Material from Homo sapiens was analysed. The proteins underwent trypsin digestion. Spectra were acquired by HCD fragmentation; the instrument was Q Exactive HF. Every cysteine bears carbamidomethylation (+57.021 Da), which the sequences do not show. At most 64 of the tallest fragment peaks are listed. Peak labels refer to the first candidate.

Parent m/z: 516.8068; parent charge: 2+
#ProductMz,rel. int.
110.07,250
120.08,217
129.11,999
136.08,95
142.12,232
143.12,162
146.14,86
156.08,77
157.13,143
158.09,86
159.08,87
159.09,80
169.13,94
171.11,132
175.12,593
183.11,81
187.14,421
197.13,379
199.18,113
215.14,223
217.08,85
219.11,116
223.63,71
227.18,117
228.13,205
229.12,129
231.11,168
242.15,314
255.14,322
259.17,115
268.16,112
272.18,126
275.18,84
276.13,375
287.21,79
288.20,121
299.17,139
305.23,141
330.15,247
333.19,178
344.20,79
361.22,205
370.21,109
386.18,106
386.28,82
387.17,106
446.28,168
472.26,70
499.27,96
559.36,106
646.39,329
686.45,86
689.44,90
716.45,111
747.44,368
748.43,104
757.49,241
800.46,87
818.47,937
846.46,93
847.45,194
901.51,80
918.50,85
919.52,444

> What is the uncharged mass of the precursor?
1031.599 Da, obtained as 2 × (m/z − 1.00728).

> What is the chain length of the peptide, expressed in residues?
It has 10 residues.

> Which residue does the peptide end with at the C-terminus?
R, that is, arginine.

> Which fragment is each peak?
158.09 y1-NH3 | 175.12 y1 | 187.14 a2 | 197.13 b2-H2O | 215.14 b2 | 268.16 b3-H2O | 333.19 y3 | 446.28 y4 | 559.36 y5 | 646.39 y6 | 747.44 y7 | 800.46 y8-H2O | 818.47 y8 | 901.51 y9-H2O | 919.52 y9

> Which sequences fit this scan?
ITATSLLGTR, 0.99

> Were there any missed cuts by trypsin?
No missed cleavages.

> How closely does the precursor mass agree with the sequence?
The calculated m/z is 516.8060, so the error is +1.5 ppm.